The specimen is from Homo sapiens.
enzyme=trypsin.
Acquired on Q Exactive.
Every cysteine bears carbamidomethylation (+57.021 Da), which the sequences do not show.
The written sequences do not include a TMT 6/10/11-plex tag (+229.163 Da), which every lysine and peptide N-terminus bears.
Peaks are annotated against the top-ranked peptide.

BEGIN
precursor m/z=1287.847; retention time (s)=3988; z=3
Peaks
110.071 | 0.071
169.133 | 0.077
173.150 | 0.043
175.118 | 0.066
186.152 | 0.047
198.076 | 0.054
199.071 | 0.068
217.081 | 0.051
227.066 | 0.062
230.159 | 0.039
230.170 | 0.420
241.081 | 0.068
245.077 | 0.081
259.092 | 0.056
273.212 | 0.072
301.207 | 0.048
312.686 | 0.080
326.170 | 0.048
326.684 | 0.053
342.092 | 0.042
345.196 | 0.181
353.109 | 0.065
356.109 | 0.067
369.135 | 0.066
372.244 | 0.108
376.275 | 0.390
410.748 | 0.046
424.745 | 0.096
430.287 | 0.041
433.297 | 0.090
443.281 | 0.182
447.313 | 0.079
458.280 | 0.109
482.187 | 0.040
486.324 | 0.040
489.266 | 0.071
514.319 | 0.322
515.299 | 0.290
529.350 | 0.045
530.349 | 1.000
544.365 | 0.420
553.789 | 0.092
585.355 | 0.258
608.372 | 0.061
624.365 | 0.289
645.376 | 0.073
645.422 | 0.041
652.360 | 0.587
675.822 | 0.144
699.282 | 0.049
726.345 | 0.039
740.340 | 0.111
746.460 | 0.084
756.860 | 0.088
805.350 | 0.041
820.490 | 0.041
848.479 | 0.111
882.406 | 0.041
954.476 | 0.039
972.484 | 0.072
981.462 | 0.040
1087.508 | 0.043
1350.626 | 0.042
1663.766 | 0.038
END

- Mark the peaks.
  - y1, 376.275
- y2, 433.297
- y3, 530.349
- y4, 645.376
- b1, 345.196
- b2, 458.280
- b3, 515.299
- b4, 652.360
- b4++, 326.684
- b6, 848.479
- b6++, 424.745
- b7++, 489.266
- b8++, 553.789
- b10, 1350.626
- b10++, 675.822
- b11++, 740.340
- y7-H3PO4, 972.484
- y8-H3PO4, 1087.508
- a2, 430.287
- a4, 624.365
- a6, 820.490
- internal-ED-CO, 217.081
- internal-ED-H2O, 227.066
- internal-EE-H2O, 241.081
- internal-ED, 245.077
- internal-EE, 259.092
- internal-PVE, 326.170
- internal-PVEEED, 699.282
- imm. H, 110.071
- tag ion, 230.170

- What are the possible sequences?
  DLGHPVEEEDELES(+79.97)GDQEDEDDES(+79.97)EDPGK
Estimated confidence: 99%
Alternatives: n/a

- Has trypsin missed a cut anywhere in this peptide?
  Zero.

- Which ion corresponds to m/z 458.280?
  Assignment for m/z 458.280: b2, i.e. the first 2 residues (DL), charge 1+.

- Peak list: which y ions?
  y1, y2, y3 and y4.